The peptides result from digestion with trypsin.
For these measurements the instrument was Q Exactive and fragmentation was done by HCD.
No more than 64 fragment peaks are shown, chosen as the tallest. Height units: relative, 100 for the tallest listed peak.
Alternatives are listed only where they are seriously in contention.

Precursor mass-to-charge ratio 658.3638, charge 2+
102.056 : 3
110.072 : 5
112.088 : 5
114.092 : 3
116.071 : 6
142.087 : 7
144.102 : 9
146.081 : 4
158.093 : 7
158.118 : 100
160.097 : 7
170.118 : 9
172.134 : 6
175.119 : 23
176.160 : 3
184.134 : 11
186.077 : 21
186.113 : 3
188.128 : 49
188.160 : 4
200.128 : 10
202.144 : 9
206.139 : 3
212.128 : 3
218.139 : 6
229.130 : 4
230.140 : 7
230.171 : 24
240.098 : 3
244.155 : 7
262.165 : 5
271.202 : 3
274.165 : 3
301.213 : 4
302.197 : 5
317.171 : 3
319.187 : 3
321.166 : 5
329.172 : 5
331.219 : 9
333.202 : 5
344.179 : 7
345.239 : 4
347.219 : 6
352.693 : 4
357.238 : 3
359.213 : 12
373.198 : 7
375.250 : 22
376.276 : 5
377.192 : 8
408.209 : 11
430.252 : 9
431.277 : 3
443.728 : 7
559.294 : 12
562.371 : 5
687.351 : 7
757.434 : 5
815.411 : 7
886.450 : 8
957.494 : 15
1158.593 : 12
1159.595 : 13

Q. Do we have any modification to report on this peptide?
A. Yes. To be listed: a TMT 6/10/11-plex tag on the N-terminus.

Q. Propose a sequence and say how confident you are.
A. [TMT6plex]-EAEQQAALAR (0.99)

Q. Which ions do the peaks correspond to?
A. 102.056 imm E, 112.088 imm R-NH3, 158.093 y1-NH3+, 175.119 y1+, 229.130 y2-NH3+, 230.171 cleaved tag, 331.219 a1+, 359.213 b1+, 430.252 b2+, 559.294 b3+, 687.351 b4+, 757.434 y7+, 815.411 b5+, 886.450 b6+, 957.494 b7+

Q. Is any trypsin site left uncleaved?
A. No.

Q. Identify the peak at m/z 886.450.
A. What appears at m/z 886.450 is b6+, namely the first 6 residues (EAEQQA), charge 1+.

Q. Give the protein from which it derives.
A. Smoothelin (Smtn, Q921U8), residues 72 to 81.